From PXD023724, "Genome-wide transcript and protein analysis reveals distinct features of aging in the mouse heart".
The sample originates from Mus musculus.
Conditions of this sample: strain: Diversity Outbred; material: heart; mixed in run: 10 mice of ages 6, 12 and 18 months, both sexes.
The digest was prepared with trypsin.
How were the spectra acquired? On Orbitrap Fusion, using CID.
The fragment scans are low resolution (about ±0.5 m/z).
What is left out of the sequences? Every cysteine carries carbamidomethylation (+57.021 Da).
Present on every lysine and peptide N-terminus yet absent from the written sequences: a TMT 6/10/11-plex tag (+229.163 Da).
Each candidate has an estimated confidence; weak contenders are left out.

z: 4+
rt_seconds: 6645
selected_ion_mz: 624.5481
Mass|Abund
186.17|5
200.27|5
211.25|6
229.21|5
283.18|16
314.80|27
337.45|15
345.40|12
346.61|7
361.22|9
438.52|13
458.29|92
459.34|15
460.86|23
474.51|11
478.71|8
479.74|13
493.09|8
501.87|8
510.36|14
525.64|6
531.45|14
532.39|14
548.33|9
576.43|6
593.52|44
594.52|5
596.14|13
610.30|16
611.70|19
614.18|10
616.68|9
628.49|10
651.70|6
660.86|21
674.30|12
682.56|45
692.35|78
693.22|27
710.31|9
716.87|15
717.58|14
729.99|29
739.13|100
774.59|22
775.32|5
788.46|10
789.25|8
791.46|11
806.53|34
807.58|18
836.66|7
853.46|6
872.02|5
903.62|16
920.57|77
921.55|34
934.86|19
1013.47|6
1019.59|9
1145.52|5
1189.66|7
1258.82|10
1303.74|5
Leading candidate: no peptide assigned